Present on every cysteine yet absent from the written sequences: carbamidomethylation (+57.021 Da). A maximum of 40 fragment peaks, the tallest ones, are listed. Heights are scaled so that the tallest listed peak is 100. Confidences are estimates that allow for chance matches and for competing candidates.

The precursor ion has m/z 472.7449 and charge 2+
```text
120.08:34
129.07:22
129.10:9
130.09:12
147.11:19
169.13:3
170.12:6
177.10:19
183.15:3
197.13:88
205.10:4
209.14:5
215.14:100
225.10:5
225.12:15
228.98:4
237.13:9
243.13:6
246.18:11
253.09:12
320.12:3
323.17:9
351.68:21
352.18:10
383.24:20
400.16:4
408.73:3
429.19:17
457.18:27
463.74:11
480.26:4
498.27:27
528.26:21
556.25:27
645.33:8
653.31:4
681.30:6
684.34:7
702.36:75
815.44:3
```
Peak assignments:
ion	m/z
y1	147.11
y2	246.18
y3	383.24
y4	498.27
y5	645.33
y5²⁺	323.17
y6	702.36
y6²⁺	351.68
y7	815.44
b2	243.13
y1-H2O	129.10
y1-NH3	130.09
y4-H2O	480.26
y6-H2O	684.34
b2-H2O	225.12
b6-H2O	681.30
a2	215.14
precursor-H2O²⁺	463.74
int GF-CO	177.10
int GF	205.10
int HV-CO	209.14
int DH-CO	225.10
int HV	237.13
int DH	253.09
int GFD	320.12
int FDH	400.16
int GFDH	457.18
immonium F	120.08
Interpretation: ELGFDHVK, 99%
Modified residues: none
Calculated mass: 943.4763 Da
Mass error: -1.1 ppm
Intensity explained: 70%
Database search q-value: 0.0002
Measured neutral mass: 943.475 Da

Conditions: Recorded for this sample: organism: Metallosphaera javensis; material: whole cells; treatment: none (host monoculture). Digestion: trypsin. Fragmentation was carried out by HCD, with Orbitrap Exploris 480 as the instrument.